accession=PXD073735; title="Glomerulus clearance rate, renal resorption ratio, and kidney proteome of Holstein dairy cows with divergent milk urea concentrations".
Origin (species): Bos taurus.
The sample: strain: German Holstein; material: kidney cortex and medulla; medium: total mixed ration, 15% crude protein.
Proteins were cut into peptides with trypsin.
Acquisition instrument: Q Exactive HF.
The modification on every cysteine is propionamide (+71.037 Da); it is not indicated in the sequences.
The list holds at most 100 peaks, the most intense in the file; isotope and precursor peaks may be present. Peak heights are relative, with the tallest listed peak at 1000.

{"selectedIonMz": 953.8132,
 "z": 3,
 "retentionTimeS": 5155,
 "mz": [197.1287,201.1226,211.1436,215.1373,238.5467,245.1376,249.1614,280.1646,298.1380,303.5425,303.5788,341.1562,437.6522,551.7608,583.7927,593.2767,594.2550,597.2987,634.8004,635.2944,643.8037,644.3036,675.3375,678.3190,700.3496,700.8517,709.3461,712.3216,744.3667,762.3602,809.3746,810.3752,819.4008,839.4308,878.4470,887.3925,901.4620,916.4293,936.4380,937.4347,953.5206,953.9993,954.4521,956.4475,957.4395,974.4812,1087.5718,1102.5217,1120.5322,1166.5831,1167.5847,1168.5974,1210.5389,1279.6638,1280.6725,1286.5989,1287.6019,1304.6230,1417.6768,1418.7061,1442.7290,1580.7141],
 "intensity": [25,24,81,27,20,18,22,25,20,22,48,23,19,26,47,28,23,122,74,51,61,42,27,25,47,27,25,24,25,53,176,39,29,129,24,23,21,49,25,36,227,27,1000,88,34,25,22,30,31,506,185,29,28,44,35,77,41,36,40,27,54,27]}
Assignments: 597.2987 y5, 712.3216 y6, 809.3746 y7, 956.4475 y8, 1166.5831 y10, 583.7927 y10²⁺, 1279.6638 y11, 1442.7290 y12, 675.3375 b6, 762.3602 b7, 916.4293 b9, 1102.5217 b10, 1304.6230 b12, 1417.6768 b13, 744.3667 b7-H2O, 1286.5989 b12-H2O, 197.1287 internal TL-H2O, 201.1226 internal LS, 211.1436 internal LP, 215.1373 internal TL, 298.1380 internal PEA, 810.3752 y7+i, 1167.5847 y10+i, 1168.5974 y10+2i, 1280.6725 y11+i, 1287.6019 b12-H2O+i
Proposed sequence: YPEATLSPGWTTLYLPLFPDGTYTR
Probability: 98%
Not ruled out: nothing close
Elemental formula: C136H195N29O39; Monoisotopic mass: 2858.4167 Da; Error: +0.4 ppm; Share of listed intensity explained: 45%; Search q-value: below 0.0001; Species: Bos taurus; Measured neutral mass: 2858.418 Da; Order not fixed by the main ion series: Y1-L6, P8-G9, P16-L17, G21-R25